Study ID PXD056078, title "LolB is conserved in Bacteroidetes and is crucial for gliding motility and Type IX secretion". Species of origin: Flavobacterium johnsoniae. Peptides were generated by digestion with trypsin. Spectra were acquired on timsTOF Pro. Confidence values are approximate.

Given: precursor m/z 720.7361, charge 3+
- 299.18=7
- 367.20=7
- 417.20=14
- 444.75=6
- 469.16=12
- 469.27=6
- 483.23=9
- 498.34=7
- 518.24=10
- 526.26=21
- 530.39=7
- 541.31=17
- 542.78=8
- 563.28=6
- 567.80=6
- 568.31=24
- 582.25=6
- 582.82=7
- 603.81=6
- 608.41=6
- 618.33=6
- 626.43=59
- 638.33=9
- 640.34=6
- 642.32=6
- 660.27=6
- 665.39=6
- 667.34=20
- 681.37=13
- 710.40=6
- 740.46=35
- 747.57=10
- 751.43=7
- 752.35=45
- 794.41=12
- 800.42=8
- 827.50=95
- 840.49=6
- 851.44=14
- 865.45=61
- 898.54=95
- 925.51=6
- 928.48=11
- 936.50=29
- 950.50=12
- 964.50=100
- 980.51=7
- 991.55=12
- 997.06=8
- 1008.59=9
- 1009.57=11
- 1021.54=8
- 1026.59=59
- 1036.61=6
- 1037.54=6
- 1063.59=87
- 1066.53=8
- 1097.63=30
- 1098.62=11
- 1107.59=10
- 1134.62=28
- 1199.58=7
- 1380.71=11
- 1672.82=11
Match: GIISEHDLVVAQASNPGVLIK
Certainty: fairly confident
Mods: none
Monoisotopic mass: 2159.1950 Da
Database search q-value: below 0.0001
Neutral mass: 2159.186 Da
Residues whose order the peaks leave open: G1-D7, P16-K21
Fragment assignments: {"y6+": 626.43, "y7+": 740.46, "y8+": 827.50, "y9+": 898.54, "y10+": 1026.59, "y11+": 1097.63, "b7+": 752.35, "b8+": 865.45, "b9+": 964.50, "b10+": 1063.59, "b11+": 1134.62, "b11++": 567.80, "y10-H2O+": 1008.59, "y10-NH3+": 1009.57}